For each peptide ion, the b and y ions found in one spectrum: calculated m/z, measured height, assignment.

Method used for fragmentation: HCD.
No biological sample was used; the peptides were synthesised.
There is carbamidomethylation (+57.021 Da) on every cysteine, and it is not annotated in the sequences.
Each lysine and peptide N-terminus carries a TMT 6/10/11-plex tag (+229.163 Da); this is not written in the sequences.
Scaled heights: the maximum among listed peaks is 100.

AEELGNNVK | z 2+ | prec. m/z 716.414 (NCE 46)
559.2925 ... 100 = b_3
430.2499 ... 63 = b_2
301.2073 ... 51 = b_1
376.2757 ... 46 = y_1
843.4410 ... 36 = b_6
475.3441 ... 30 = y_2
672.3766 ... 29 = b_4
957.4839 ... 27 = b_7
729.3980 ... 26 = b_5
760.4515 ... 21 = y_5
589.3871 ... 15 = y_3

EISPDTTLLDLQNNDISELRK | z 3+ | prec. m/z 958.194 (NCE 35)
359.2128 ... 100 = b_1
559.3289 ... 90 = b_3
779.9412 ... 90 = y_11^2
487.8134 ... 87 = y_6^2
771.4086 ... 79 = b_5
472.2969 ... 65 = b_2
1314.6990 ... 59 = b_10
973.5040 ... 57 = b_7
1317.7324 ... 49 = y_9
376.2757 ... 44 = y_1
1157.6262 ... 41 = y_18^2
1086.5880 ... 36 = b_8
861.5355 ... 35 = y_5
1051.5864 ... 29 = y_16^2
872.4563 ... 28 = b_6
1673.9020 ... 27 = y_12
323.2341 ... 25 = y_3^2
1445.7910 ... 25 = y_10
723.3991 ... 22 = y_10^2
1558.8750 ... 22 = y_11
645.4609 ... 20 = y_3
1201.1422 ... 20 = y_19^2
1203.6895 ... 18 = y_8
1089.6465 ... 17 = y_7
1199.6721 ... 17 = b_9
1427.7831 ... 17 = b_11
837.4547 ... 16 = y_12^2
659.3698 ... 14 = y_9^2
893.9966 ... 14 = y_13^2
1786.9861 ... 14 = y_13
1257.6843 ... 12 = y_20^2
431.2714 ... 9 = y_5^2
545.3269 ... 9 = y_7^2
602.3484 ... 9 = y_8^2
950.5387 ... 9 = y_14^2
1249.1528 ... 9 = b_20^2
1001.0626 ... 8 = y_15^2
532.3768 ... 6 = y_2
774.5035 ... 6 = y_4
1898.9545 ... 5 = b_15
387.7554 ... 4 = y_4^2
1555.8417 ... 4 = b_12
1109.0999 ... 3 = y_17^2
266.6920 ... 2 = y_2^2
1669.8846 ... 2 = b_13

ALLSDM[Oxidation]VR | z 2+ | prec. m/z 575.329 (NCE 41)
729.4344 ... 100 = b_5
175.1190 ... 67 = y_1
414.2914 ... 52 = b_2
301.2073 ... 44 = b_1
527.3754 ... 36 = b_3
274.1874 ... 18 = y_2
614.4075 ... 16 = b_4
421.2228 ... 6 = y_3
876.4698 ... 3 = b_6
849.4499 ... 1 = y_7
975.5382 ... 1 = b_7

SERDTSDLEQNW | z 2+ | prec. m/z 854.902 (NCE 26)
752.8575 ... 100 = b_11^2
510.7434 ... 54 = b_7^2
695.8360 ... 54 = b_10^2
631.8068 ... 38 = b_9^2
1020.4796 ... 31 = b_7
1262.6062 ... 31 = b_9
1390.6648 ... 23 = b_10
319.1401 ... 15 = y_2
717.3729 ... 15 = b_4
1133.5636 ... 8 = b_8

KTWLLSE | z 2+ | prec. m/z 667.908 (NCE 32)
494.3232 ... 100 = b_4^2
550.8652 ... 86 = b_5^2
594.3813 ... 35 = b_6^2
235.0925 ... 13 = y_2
587.4281 ... 6 = b_1
987.6392 ... 6 = b_4
874.5551 ... 5 = b_3
148.0604 ... 4 = y_1
348.1765 ... 3 = y_3
688.4758 ... 3 = b_2
1100.7233 ... 3 = b_5

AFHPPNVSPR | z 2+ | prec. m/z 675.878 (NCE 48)
301.2073 ... 100 = b_1
448.2757 ... 63 = b_2
585.3347 ... 35 = b_3
766.4206 ... 28 = y_7
175.1190 ... 21 = y_1
272.1717 ... 17 = y_2
669.3679 ... 12 = y_6
359.2037 ... 7 = y_3
458.2722 ... 5 = y_4
903.4796 ... 4 = y_8
572.3151 ... 3 = y_5
383.7140 ... 2 = y_7^2

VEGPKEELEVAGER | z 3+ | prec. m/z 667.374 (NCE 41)
735.4162 ... 100 = b_9^2
175.1190 ... 99 = y_1
614.3529 ... 68 = b_7^2
458.2812 ... 54 = b_2
329.2386 ... 50 = b_1
531.2885 ... 47 = y_5
771.9199 ... 42 = y_12^2
670.8950 ... 36 = b_8^2
773.4152 ... 30 = y_7
549.8316 ... 27 = b_6^2
836.4412 ... 27 = y_13^2
515.3027 ... 23 = b_3
902.4578 ... 22 = y_8
432.2201 ... 21 = y_4
784.9504 ... 20 = b_10^2
485.3103 ... 18 = b_5^2
743.4092 ... 17 = y_11^2
913.5010 ... 17 = b_13^2
660.3311 ... 15 = y_6
1031.5004 ... 15 = y_9
361.1830 ... 13 = y_3
820.4690 ... 9 = b_11^2
848.9797 ... 6 = b_12^2
304.1616 ... 5 = y_2
1671.8751 ... 4 = y_13
694.8828 ... 3 = y_10^2
612.3555 ... 2 = b_4
1485.8110 ... 2 = y_11
1542.8325 ... 2 = y_12
1227.6985 ... 1 = b_7